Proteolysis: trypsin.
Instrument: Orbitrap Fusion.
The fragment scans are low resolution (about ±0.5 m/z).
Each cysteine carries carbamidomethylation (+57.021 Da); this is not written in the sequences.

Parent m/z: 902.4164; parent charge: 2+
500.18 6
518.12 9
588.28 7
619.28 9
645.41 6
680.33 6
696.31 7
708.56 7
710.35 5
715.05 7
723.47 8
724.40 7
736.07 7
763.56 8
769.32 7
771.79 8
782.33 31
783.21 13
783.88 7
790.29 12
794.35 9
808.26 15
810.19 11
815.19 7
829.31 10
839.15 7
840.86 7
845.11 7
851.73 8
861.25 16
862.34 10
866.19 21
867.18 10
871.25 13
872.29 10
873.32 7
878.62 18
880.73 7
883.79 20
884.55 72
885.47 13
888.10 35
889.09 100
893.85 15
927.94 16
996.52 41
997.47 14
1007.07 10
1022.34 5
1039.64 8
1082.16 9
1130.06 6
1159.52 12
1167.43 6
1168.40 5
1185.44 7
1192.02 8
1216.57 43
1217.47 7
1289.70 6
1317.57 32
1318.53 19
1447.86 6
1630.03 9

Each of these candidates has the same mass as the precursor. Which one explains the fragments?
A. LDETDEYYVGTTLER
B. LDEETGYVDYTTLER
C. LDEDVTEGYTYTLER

Option: B; peptide: LDEETGYVDYTTLER.

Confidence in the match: almost certain, 99%
What each peak is: y4-H2O = 500.18 | y4 = 518.12 | b5 = 588.28 | y5 = 619.28 | b6 = 645.41 | y6 = 782.33 | y6 isotope = 783.21 | b7-H2O = 790.29 | b7 = 808.26 | y8 = 996.52 | y8 isotope = 997.47 | b9 = 1022.34 | y9 = 1159.52 | b10-H2O = 1167.43 | b10-H2O isotope = 1168.40 | b10 = 1185.44 | y10 = 1216.57 | y10 isotope = 1217.47 | y11 = 1317.57 | y11 isotope = 1318.53